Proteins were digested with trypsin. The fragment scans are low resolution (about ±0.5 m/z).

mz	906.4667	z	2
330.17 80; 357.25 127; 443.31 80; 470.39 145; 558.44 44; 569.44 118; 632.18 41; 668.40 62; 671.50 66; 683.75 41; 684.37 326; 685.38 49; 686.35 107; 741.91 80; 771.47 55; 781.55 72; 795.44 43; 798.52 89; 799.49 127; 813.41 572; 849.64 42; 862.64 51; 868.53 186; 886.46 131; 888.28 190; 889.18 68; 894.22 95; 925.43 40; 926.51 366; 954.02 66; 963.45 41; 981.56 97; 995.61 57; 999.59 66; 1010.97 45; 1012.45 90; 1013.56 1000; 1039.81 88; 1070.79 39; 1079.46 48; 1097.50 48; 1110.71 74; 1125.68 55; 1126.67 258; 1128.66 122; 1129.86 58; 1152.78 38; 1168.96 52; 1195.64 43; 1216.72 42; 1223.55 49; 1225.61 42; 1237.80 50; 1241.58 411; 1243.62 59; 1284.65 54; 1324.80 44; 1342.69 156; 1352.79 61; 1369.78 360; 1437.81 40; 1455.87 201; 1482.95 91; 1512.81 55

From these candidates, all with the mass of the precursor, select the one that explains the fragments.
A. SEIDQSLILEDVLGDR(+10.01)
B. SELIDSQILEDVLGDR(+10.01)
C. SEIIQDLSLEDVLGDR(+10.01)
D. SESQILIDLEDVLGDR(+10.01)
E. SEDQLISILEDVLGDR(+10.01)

C; SEIIQDLSLEDVLGDR(+10.01).

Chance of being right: 0.99
Assigned peaks: 330.17 -> b3, 357.25 -> y3, 443.31 -> b4, 470.39 -> y4, 569.44 -> y5, 668.40 -> b6-H2O, 684.37 -> y6, 686.35 -> b6, 741.91 -> y13^2, 771.47 -> a7, 781.55 -> b7-H2O, 795.44 -> y7-H2O, 798.52 -> y14^2, 799.49 -> b7, 813.41 -> y7, 868.53 -> b8-H2O, 886.46 -> b8, 926.51 -> y8, 981.56 -> b9-H2O, 995.61 -> y9-H2O, 999.59 -> b9, 1013.56 -> y9, 1110.71 -> b10-H2O, 1126.67 -> y10, 1128.66 -> b10, 1129.86 -> b10 isotope, 1225.61 -> b11-H2O, 1241.58 -> y11, 1243.62 -> b11, 1324.80 -> b12-H2O, 1342.69 -> b12, 1352.79 -> y12-NH3, 1369.78 -> y12, 1437.81 -> b13-H2O, 1455.87 -> b13, 1482.95 -> y13, 1512.81 -> b14